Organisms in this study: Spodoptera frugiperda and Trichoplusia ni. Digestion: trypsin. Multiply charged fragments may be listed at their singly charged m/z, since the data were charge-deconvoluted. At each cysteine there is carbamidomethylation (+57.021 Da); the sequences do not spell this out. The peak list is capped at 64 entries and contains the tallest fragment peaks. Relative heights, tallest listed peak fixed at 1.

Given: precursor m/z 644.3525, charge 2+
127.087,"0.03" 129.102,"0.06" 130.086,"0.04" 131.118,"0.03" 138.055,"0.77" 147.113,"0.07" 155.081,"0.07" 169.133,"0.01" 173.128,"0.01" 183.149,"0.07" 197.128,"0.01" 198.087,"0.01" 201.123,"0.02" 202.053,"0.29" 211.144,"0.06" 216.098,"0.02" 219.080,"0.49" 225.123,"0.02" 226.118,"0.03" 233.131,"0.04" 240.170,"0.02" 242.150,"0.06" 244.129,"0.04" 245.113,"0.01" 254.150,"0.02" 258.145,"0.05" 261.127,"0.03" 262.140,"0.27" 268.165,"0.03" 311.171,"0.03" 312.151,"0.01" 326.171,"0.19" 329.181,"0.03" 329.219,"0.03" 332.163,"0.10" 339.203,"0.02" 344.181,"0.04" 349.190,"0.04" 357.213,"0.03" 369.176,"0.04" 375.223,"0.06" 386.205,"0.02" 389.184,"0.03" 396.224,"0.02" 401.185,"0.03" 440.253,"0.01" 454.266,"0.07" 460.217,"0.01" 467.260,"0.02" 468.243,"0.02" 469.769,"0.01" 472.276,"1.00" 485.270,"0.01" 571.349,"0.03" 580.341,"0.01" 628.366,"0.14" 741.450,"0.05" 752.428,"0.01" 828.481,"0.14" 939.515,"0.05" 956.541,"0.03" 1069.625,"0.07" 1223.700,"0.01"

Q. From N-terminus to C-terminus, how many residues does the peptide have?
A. It has 12 residues.

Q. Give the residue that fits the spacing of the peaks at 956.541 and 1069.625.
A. Taking the difference yields 113.084, in agreement with leucine or isoleucine (L/I), residue mass 113.084.

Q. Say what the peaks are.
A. 147.11 = y1 | 262.14 = y2 | 375.22 = y3 | 472.28 = y4 | 571.35 = y5 | 628.37 = y6 | 741.45 = y7 | 828.48 = y8 | 956.54 = y9 | 1069.63 = y10 | 219.08 = b2 | 332.16 = b3 | 129.10 = y1-H2O | 130.09 = y1-NH3 | 244.13 = y2-H2O | 245.11 = y2-NH3 | 357.21 = y3-H2O | 454.27 = y4-H2O | 939.52 = y9-NH3 | 469.77 = y9-H2O^2 | 155.08 = b2-CH4SO | 268.17 = b3-CH4SO | 396.22 = b4-CH4SO | 752.43 = b8-CH4SO | 169.13 = VP-CO internal | 173.13 = SI-CO internal | 183.15 = PL-CO internal | 197.13 = VP internal | 198.09 = QS-H2O internal | 201.12 = SI internal | 211.14 = PL internal | 216.10 = QS internal | 233.13 = M(ox)L-CO internal | 242.15 = LQ internal | 254.15 = GVP internal | 258.15 = SIG internal | 261.13 = M(ox)L internal | 311.17 = LQS-H2O internal | 326.17 = PLD internal | 329.18 = LQS internal | 386.21 = QSIG internal | 389.18 = M(ox)LQ internal

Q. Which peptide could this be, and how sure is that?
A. AM(ox)LQSIGVPLDK - almost certain, 99%

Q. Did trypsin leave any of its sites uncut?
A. Count: 0.